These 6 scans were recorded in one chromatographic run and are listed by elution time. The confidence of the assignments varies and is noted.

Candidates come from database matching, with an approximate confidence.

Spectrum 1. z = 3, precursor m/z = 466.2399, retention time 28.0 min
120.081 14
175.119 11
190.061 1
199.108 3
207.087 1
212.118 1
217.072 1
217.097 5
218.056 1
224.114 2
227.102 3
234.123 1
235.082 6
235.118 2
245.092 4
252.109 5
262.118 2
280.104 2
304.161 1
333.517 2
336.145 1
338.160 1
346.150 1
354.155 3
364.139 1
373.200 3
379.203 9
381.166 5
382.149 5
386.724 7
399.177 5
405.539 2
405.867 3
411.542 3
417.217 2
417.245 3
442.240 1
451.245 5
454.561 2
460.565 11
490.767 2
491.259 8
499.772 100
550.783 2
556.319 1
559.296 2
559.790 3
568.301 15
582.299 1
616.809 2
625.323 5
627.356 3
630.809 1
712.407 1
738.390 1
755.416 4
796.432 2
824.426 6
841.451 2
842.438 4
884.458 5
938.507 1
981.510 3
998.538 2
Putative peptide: FNHPEQARLER
Chance of being right: 0.99
Modified residues: none; Protein: Kinesin-like protein KIF1C (KIF1C, O43896); Organism: Homo sapiens
Peak annotations:
175.119,y1+
304.161,y2+
417.245,y3+
386.724,y6++
451.245,y7++
998.538,y8+
499.772,y8++
333.517,y8+++
568.301,y9++
379.203,y9+++
625.323,y10++
417.217,y10+++
262.118,b2+
399.177,b3+
556.319,y4-NH3+
627.356,y5-NH3+
755.416,y6-NH3+
884.458,y7-NH3+
442.240,y7-H2O++
981.510,y8-NH3+
490.767,y8-H2O++
491.259,y8-NH3++
559.296,y9-H2O++
559.790,y9-NH3++
616.809,y10-NH3++
245.092,b2-NH3+
381.166,b3-H2O+
382.149,b3-NH3+
234.123,a2+
460.565,p-NH3+++
199.108,internal PE-CO
224.114,internal NH-CO
227.102,internal PE
235.118,internal HP
252.109,internal NH
582.299,internal PEQAR
120.081,Imm-F

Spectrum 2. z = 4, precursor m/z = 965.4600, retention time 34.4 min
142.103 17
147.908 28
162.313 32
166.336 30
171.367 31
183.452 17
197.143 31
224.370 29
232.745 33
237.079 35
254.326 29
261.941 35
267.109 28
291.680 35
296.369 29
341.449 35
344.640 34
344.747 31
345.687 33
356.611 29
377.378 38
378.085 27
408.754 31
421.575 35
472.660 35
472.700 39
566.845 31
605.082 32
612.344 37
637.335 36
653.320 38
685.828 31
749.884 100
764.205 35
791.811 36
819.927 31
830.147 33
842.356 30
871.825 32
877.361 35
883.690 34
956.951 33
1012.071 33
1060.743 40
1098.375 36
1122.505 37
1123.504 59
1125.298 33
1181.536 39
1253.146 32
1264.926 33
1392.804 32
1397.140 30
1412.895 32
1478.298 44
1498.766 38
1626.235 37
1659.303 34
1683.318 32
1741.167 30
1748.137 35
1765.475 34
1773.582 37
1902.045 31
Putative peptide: SNPQHRESWPGM[+15.9949]GSGEAPTPLQPPEEVTPHPATPAR
Chance of being right: 0.60
Could also be: none of these (0.40)
Peak annotations:
612.344,y6+
1498.766,y14+
749.884,y14++
1122.505,b9+
877.361,b16++

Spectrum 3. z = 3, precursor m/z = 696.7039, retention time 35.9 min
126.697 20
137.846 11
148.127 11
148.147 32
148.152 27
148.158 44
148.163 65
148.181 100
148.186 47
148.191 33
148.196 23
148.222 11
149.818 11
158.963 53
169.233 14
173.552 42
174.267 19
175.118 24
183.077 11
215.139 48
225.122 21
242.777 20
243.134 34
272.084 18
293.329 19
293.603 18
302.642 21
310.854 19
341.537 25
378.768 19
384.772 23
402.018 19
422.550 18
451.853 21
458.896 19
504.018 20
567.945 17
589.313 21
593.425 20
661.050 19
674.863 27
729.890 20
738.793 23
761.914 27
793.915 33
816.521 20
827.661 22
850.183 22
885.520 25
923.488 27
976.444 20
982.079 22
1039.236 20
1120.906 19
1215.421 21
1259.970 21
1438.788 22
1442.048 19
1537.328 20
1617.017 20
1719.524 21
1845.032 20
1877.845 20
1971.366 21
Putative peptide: ELLEQQGIDIKLEM[+15.9949]EKR
Chance of being right: 0.60
Could also be: none of these (0.40)
Peak annotations:
175.118,y1+
589.313,y9++
923.488,y15++
243.134,b2+
885.520,y7-CH4SO+
729.890,y12-NH3++
793.915,y13-NH3++
225.122,b2-H2O+
215.139,a2+

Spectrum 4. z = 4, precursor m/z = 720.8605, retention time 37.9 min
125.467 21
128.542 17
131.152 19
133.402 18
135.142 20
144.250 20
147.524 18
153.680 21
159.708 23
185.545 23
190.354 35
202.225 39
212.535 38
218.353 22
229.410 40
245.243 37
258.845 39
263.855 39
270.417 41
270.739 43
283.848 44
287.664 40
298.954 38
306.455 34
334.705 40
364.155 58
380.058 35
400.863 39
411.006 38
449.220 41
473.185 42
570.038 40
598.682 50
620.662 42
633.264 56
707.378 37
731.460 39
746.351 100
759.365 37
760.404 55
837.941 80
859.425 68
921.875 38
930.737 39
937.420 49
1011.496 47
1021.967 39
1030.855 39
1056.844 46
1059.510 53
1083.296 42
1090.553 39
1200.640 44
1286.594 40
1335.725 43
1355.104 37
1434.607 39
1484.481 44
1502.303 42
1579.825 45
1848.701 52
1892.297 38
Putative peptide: M[+15.9949]EREALLAEM[+15.9949]GVAVREDGGTVGVFSPK
Chance of being right: 0.60
Could also be: none of these (0.40)
Peak annotations:
837.941,y17++
1011.496,y20++
633.264,b5+
746.351,b6+
859.425,b7+
1059.510,b9+

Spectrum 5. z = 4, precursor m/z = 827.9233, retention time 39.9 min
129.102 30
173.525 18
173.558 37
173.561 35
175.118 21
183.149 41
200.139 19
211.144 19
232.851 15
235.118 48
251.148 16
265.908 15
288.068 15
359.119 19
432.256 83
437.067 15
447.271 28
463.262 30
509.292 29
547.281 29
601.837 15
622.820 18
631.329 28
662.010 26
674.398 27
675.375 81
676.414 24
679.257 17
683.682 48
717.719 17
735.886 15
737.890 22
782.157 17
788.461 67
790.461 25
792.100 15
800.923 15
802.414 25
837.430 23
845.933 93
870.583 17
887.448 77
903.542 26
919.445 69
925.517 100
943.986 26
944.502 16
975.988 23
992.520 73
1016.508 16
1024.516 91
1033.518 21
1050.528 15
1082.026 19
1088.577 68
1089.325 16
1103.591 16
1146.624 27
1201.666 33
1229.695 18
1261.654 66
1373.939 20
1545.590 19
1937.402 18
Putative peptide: KTPHLVNLNEDPLM[+15.9949]SEC[+57.0215]LLYHIKDGVTR
Chance of being right: 0.99
Modified residues: oxidation on M14 and carbamidomethylation on C17; Protein: Kinesin-like protein KIF1C (KIF1C, O43896); Organism: Homo sapiens
Peak annotations:
175.118,y1+
432.256,y4+
547.281,y5+
675.375,y6+
788.461,y7+
925.517,y8+
463.262,y8++
1088.577,y9+
1201.666,y10+
737.890,y12++
802.414,y13++
845.933,y14++
919.445,y15++
975.988,y16++
1024.516,y17++
1082.026,y18++
676.414,b6+
790.461,b7+
903.542,b8+
509.292,b9++
1146.624,b10+
1261.654,b11+
631.329,b11++
887.448,y15-CH4SO++
943.986,y16-CH4SO++
992.520,y17-CH4SO++
622.820,b11-NH3++
183.149,internal PL-CO
211.144,internal PL
235.118,internal PH
251.148,internal HL
359.119,internal NED
447.271,internal PHLV
674.398,internal PHLVNL

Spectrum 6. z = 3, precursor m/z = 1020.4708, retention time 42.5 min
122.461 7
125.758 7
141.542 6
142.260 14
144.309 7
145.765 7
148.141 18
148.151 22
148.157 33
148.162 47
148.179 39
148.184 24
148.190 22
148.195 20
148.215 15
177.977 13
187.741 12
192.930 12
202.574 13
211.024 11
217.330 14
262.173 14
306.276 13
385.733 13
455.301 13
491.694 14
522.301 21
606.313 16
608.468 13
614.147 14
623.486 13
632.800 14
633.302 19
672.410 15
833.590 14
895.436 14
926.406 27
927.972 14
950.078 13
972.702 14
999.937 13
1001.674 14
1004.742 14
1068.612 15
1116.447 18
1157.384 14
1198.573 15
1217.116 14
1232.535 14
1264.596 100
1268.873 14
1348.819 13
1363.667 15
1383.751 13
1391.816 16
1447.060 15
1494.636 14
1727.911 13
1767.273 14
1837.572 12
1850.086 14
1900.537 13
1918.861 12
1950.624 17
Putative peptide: SYTM[+15.9949]M[+15.9949]GRQEPGQQGIVPQLC[+57.0215]EDLFSR
Chance of being right: 0.60
Could also be: none of these (0.40)
Peak annotations:
522.301,y4+
926.406,y7+
1264.596,y10+
632.800,y10++
1363.667,y11+
895.436,y15++
1116.447,b9+
1198.573,y21-H2O++
633.302,y10++ isotope

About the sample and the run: The sample was obtained from Homo sapiens. Crosslinking mass spectrometry of purified recombinant human KIF1C-GFP to probe intramolecular autoinhibitory contacts between motor domain and stalk. KIF1C was crosslinked alone at physiological salt, alone at high salt, or together with the PTPN21 FERM domain, using BS3 or EDC crosslinkers. The sample: material: purified recombinant KIF1C-GFP; treatment: none (KIF1C alone); salt: 150 mM NaCl. Proteolytic enzyme: trypsin. Instrument used: Orbitrap Fusion.